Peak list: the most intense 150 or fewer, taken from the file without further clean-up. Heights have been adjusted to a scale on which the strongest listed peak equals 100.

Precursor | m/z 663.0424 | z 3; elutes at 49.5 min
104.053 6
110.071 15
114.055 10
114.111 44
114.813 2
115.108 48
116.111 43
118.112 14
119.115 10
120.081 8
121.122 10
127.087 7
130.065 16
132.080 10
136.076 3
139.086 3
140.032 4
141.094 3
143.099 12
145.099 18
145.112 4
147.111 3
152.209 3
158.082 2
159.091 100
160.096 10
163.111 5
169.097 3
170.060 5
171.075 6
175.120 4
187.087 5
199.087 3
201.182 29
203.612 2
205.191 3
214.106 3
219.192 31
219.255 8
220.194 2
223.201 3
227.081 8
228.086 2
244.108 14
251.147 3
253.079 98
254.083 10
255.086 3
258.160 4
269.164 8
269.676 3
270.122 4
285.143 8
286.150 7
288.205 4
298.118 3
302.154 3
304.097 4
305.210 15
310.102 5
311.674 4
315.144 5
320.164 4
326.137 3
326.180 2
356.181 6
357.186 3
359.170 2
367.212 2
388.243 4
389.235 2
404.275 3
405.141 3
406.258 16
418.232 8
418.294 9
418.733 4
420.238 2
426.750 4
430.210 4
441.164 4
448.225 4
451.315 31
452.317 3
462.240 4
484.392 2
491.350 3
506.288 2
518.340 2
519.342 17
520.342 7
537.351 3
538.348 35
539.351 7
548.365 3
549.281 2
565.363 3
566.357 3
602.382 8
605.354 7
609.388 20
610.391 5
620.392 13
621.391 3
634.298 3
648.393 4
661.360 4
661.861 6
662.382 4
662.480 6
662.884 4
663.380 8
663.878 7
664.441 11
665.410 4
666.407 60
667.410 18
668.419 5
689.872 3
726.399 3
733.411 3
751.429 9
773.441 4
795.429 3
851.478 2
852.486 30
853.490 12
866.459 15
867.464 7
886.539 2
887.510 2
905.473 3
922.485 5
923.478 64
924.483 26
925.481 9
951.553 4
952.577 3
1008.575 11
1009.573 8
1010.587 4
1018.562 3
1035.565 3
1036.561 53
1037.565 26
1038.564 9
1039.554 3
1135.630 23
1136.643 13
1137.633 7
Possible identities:
#1 [+304.2054]-TITMDGLVWGASK[+304.2054], very strong, 99%
Molecular formula: C75[13C]14H147N21[15N]2O25S; Monoisotopic mass: 1986.1070 Da; Intensity explained: 59%; Bonds covered: 12 of 12; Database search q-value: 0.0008; Source protein: Elongation factor 1-beta (C7M84_016369, A0A3R7Q0U5); Protein positions: 158-170; Protein's organism: Penaeus vannamei
Fragment matches: {"104.05": "imm(M)", "114.11": "tag reporter", "115.11": "tag reporter", "116.11": "tag reporter", "118.11": "tag reporter", "119.12": "tag reporter", "121.12": "tag reporter", "159.09": "imm(W)", "160.10": "imm(W)+i", "244.11": "internal WG", "269.68": "y2^2", "304.10": "internal MDG", "305.21": "cleaved tag", "315.14": "internal WGA", "405.14": "internal TMDG", "406.26": "b1", "418.23": "y5-NH3^2", "418.73": "y5-NH3^2+i", "426.75": "y5^2", "451.32": "y1", "452.32": "y1+i", "491.35": "a2", "519.34": "b2", "520.34": "b2+i", "538.35": "y2", "539.35": "y2+i", "602.38": "b3-H2O", "609.39": "y3", "610.39": "y3+i", "620.39": "b3", "621.39": "b3+i", "648.39": "y4-H2O", "666.41": "y4", "667.41": "y4+i", "668.42": "y4+2i", "751.43": "b4", "852.49": "y5", "853.49": "y5+i", "866.46": "b5", "867.46": "b5+i", "905.47": "b6-H2O", "923.48": "b6", "924.48": "b6+i", "925.48": "b6+2i", "951.55": "y6", "1036.56": "b7", "1037.57": "b7+i", "1038.56": "b7+2i", "1135.63": "b8", "1136.64": "b8+i"}

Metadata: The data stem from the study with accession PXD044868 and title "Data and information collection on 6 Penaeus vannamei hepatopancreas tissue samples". Material from Penaeus vannamei was analysed. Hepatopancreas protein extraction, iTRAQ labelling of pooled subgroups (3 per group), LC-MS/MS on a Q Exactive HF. Conditions of this sample: material: hepatopancreas; treatment: white spot syndrome virus infection; time: 12 h post infection. The enzyme used for digestion was trypsin. Source instrument: Q Exactive HF.